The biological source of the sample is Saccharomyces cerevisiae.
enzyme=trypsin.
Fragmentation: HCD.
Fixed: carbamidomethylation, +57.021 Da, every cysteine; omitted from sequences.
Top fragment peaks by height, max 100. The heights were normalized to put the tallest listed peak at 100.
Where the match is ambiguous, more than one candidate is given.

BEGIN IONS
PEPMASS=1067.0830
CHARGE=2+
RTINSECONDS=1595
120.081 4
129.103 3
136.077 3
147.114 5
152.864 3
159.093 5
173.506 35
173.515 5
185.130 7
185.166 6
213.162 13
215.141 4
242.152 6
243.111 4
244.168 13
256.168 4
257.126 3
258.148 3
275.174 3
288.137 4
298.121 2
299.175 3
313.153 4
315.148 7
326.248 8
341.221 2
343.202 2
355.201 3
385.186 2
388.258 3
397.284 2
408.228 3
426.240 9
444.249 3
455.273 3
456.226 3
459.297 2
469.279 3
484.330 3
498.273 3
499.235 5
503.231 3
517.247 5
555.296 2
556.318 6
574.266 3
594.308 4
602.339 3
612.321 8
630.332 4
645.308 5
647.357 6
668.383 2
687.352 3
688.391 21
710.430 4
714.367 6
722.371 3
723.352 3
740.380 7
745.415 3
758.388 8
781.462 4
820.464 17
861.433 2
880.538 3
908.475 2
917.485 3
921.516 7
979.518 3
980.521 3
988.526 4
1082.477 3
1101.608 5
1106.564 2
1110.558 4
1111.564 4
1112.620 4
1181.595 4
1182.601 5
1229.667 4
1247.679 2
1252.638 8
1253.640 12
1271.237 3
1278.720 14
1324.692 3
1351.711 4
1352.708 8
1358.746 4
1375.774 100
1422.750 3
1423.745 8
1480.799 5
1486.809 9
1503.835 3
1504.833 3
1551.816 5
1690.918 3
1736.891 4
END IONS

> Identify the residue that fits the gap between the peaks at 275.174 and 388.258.
A gap of 113.084 fits leucine or isoleucine (L/I), residue mass 113.084.

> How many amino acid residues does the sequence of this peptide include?
Residues: 19.

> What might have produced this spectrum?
{"IAASTWQPPIFTPTYALQK": 0.99}

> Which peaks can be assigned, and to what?
Imm-F = 120.081 | y1-H2O = 129.103 | Imm-Y = 136.077 | y1 = 147.114 | Imm-W = 159.093 | b2 = 185.130 | int LQ = 242.152 | b3 = 256.168 | y2-NH3 = 258.148 | y2 = 275.174 | int TW = 288.137 | int WQ = 315.148 | b4 = 343.202 | y3 = 388.258 | b5-H2O = 426.240 | b5 = 444.249 | int PPIF = 455.273 | y4 = 459.297 | int STWQ = 503.231 | int PPIFT = 556.318 | a6 = 602.339 | b6-H2O = 612.321 | b6 = 630.332 | y12++ = 688.391 | b7-H2O = 740.380 | b7 = 758.388 | y7 = 820.464 | y8 = 921.516 | y11 = 1278.720 | y12-NH3 = 1358.746 | y12 = 1375.774 | y13-NH3 = 1486.809 | y13 = 1503.835 | y13 13C = 1504.833

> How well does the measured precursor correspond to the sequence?
Referenced to the computed m/z of 1067.0726, the error is +9.8 ppm.

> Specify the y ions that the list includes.
y1, y2, y3, y4, y7, y8, y11, y12 and y13.